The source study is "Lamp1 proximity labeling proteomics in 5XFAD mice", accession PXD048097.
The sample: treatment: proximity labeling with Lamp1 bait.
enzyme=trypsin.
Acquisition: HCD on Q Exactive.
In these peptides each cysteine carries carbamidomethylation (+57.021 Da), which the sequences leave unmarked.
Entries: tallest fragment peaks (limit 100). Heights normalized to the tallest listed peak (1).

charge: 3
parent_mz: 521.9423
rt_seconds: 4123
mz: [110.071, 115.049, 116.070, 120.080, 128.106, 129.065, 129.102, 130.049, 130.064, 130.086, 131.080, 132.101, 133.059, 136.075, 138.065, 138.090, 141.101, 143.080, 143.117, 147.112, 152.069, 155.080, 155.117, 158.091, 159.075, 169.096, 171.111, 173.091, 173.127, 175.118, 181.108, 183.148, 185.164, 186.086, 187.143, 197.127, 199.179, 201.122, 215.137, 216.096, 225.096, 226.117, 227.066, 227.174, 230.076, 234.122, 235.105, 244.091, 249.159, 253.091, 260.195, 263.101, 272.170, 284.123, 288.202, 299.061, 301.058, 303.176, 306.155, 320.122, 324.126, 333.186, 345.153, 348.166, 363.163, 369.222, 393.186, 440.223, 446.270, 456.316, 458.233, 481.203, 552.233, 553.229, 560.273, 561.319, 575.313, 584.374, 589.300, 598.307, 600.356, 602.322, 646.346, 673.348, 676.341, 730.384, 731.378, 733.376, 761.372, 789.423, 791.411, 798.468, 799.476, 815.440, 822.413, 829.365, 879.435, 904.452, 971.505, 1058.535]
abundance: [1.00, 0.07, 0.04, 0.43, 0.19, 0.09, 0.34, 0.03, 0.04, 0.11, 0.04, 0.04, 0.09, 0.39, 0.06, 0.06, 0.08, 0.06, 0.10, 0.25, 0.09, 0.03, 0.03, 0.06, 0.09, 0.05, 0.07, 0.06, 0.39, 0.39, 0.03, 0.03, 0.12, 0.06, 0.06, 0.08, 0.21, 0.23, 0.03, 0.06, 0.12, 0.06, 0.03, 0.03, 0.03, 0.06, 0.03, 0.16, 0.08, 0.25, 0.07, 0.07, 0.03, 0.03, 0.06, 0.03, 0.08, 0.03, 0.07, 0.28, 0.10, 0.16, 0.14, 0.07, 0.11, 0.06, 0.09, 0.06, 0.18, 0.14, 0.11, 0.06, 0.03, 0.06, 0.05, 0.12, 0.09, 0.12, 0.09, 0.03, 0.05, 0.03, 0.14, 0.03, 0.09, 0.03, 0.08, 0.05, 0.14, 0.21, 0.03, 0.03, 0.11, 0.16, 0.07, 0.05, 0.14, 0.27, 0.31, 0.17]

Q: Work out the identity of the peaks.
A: H immonium 110.071, y(1)-NH3 158.091, a(2) 173.127, y(1) 175.118, b(2) 201.122, int. PAH 306.155, y(3) 333.186, int. PAHS 393.186, y(4) 446.270, y(5) 575.313, y(11)-H2O 2+ 589.300, y(11) 2+ 598.307, y(6) 646.346, y(13)-H2O 2+ 673.348, y(7) 761.372, y(9) 971.505, y(10) 1058.535

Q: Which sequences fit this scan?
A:
#1 VTPAHSPIDAEIGTR | 0.99

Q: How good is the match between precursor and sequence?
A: The error is -0.1 ppm relative to the theoretical m/z of 521.9424.